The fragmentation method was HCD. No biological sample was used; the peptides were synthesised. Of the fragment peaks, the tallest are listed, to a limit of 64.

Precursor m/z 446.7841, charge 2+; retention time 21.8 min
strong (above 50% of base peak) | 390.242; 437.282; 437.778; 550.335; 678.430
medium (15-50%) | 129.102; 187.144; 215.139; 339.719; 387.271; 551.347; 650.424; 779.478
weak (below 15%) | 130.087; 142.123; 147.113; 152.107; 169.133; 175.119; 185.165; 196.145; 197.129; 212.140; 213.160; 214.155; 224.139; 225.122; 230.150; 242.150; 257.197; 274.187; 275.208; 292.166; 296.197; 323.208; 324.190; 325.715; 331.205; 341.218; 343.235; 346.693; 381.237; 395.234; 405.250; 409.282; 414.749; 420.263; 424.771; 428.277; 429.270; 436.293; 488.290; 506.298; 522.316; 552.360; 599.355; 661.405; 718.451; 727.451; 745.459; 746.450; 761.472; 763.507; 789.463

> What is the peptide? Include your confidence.
ITKYLVR (prob. 99%)

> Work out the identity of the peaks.
y1 = 175.119 | internal-LV-CO = 185.165 | a2 = 187.144 | b2-H2O = 197.129 | internal-TK-H2O = 212.140 | internal-LV = 213.160 | b2 = 215.139 | internal-TK = 230.150 | y2 = 274.187 | internal-KY = 292.166 | y5-NH3++ = 331.205 | y5++ = 339.719 | b3 = 343.235 | y6-H2O++ = 381.237 | y3 = 387.271 | y6++ = 390.242 | internal-KYL = 405.250 | precursor-H2O++ = 437.778 | b4-H2O = 488.290 | b4 = 506.298 | y4 = 550.335 | y5-NH3 = 661.405 | y5 = 678.430 | b6 = 718.451 | y6-H2O = 761.472 | y6 = 779.478
Probably mixed in: QLVIYKK/2 at m/z 446.29, with y1 = 147.113 | b2 = 242.150 | y2 = 275.208 | b3 = 341.218 | y5 = 650.424 | b6 = 745.459 | y6 = 763.507